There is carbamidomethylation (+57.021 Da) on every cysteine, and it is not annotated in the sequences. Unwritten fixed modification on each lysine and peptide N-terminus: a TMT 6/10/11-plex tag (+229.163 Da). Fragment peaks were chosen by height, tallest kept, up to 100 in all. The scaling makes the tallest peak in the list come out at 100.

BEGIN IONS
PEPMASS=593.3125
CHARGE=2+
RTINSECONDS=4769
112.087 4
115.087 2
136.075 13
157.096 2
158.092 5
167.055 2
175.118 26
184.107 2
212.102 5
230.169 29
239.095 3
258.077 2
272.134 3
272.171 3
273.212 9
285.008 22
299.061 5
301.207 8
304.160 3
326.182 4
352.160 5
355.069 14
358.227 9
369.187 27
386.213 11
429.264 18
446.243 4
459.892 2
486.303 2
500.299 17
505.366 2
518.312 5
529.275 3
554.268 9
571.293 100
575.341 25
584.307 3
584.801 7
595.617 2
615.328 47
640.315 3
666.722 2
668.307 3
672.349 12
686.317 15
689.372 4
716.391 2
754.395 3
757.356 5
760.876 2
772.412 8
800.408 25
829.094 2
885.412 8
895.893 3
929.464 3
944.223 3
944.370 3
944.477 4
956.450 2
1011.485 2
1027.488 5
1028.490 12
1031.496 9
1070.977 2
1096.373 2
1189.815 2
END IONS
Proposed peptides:
* AGAAN[Deamidated]GQPNR: 0.99
PTMs: deamidation on N5 | Elemental formula: C45[13C]4H81N16[15N]O17 | Error: +0.3 ppm | Intensity explained: 67% | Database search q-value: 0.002 | Protein: Uncharacterized protein (CHLRE_01g003532v5, A0A2K3E4V6) | Taxon: Chlamydomonas reinhardtii
Identified fragments: y1 (175.118), y3 (386.213), y5 (571.293), y6 (686.317), y7 (757.356), y9 (885.412), b1 (301.207), b2 (358.227), b3 (429.264), b4 (500.299), b5 (615.328), b6 (672.349), b7 (800.408), y1-NH3 (158.092), y2-NH3 (272.134), y3-NH3 (369.187), y5-NH3 (554.268), a1 (273.212), a7 (772.412), p-H2O(2+) (584.307), p-NH3(2+) (584.801), internal-PN-CO (184.107), internal-PN (212.102), imm. R-NH3 (112.087), tag ion (230.169)

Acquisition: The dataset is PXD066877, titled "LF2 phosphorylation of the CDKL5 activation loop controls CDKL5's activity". Source organism: Chlamydomonas reinhardtii. The sample: method: TMT 6-plex, Q Exactive Plus. Digestion was done with trypsin. The technique used to fragment the peptides was HCD.